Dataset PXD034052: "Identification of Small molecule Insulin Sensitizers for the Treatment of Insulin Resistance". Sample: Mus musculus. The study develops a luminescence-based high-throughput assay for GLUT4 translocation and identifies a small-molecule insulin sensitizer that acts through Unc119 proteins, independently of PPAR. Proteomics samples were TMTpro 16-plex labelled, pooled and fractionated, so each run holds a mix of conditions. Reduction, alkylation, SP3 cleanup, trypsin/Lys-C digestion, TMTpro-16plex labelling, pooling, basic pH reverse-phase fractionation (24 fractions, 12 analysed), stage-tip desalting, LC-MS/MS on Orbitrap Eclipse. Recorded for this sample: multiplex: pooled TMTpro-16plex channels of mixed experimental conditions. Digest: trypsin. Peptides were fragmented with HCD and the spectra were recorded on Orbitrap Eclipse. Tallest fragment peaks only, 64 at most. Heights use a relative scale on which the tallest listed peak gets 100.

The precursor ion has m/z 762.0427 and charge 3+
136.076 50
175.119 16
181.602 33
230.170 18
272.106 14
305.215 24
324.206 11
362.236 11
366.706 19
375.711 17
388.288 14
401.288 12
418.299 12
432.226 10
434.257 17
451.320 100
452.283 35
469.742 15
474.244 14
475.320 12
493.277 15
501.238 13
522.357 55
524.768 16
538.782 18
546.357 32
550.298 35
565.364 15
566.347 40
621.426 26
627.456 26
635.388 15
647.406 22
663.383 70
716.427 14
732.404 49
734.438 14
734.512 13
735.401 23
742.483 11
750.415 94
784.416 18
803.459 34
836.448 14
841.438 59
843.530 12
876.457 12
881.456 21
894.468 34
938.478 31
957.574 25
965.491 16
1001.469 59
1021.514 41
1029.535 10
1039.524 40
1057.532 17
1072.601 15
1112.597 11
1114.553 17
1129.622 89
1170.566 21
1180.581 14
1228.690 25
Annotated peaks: 305.215: tag ion, 362.236: b1, 451.320: y1, 493.277: b2, 501.238: y5^2, 550.298: b3, 566.347: y2, 635.388: a4, 663.383: b4, 732.404: b5-H2O, 750.415: b5, 784.416: y3, 841.438: y4, 881.456: b6, 938.478: b7, 1001.469: y5, 1021.514: b8-H2O, 1039.524: b8, 1114.553: y6, 1170.566: b9
Peptide: (tmtpro)-GMGLSMGTMIC(cam)GW(diox)DK(tmtpro)
Posterior probability: 0.90
Could also be: none found
Modifications: a TMTpro tag on the N-terminus, carbamidomethylation on C11, dioxidation on W13 and a TMTpro tag on K15 | Formula: C84[13C]14H160N20[15N]4O29S4 | Theoretical neutral mass: 2283.1017 Da | Precursor mass error: +2.0 ppm | Intensity explained: 45% | Source protein: Proteasome subunit beta type-5 (Psmb5, O55234) | Residues: 151-165 | Observed mass: 2283.106 Da | Stretches of unproven order: none